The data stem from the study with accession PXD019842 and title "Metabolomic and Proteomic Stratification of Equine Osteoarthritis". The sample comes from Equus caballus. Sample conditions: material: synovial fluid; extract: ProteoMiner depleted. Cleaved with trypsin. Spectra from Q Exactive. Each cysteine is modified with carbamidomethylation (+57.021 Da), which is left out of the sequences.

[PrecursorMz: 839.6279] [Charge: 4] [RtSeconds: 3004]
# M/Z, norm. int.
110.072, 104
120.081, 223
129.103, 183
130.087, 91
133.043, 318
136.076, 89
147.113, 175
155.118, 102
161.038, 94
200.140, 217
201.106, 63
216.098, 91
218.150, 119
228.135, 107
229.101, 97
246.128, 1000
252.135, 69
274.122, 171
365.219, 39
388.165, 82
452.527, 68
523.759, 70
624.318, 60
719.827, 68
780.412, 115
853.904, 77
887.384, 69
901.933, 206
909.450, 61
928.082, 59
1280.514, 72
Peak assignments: 147.113 y1 +K, 218.150 y2 +A, 365.219 y3 +F, 624.318 y6 +GMA, 780.412 y8 +GV, 909.450 y9 +E, 523.759 y10^2 +H, 901.933 y18^2, 274.122 b2 +CI, 388.165 b3 +N, 129.103 y1-18, 130.087 y1-17, 200.140 y2-18, 133.043 a1, 246.128 a2, 216.098 internal-NT, 228.135 internal-IN, 252.135 internal-PPG, 110.072 immonium H, 120.081 immonium F, 136.076 immonium Y
Likeliest peptide: CINTSPGFRCEACPPGYSGPTHEGVGMAFAK (probable)
Molecular formula: C143H215N41O45S4
Calculated monoisotopic mass: 3354.4679 Da
Mass error: +4.4 ppm
Cleavages seen: 10 of 30
From protein: Cartilage oligomeric matrix protein (COMP, F6U3D3)
Residues: 146-176
Protein's organism: Equus caballus
Order not shown by the fragments: C1-I2, T4-C13, P14-T21, G24-V25, G26-A28